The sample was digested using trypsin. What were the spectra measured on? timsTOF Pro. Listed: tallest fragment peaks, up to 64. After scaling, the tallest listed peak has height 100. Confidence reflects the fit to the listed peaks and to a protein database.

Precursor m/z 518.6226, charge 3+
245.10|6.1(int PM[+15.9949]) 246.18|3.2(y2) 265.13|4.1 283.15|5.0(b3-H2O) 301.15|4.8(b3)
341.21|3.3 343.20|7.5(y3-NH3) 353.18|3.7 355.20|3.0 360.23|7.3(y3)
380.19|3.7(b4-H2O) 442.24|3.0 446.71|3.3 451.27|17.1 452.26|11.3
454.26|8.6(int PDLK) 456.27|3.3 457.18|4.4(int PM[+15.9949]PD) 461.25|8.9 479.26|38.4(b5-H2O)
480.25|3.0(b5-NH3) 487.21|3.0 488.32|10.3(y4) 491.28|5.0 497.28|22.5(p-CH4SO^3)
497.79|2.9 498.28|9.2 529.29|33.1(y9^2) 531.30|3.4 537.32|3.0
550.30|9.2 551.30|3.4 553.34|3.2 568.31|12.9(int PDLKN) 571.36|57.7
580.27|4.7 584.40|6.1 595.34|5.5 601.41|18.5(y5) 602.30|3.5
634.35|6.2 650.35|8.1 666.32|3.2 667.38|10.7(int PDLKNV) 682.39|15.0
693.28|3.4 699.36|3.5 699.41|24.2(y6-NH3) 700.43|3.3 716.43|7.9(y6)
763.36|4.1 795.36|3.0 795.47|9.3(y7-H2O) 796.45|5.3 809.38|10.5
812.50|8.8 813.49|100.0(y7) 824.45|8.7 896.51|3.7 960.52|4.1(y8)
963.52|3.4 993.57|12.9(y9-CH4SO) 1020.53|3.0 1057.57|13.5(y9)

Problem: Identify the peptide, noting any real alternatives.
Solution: QTAPVPM[+15.9949]PDLKNVK (fairly high, 95%)

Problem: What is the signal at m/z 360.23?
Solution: Ion y3 is the peak at m/z 360.23: the last 3 residues (NVK), charge 1+.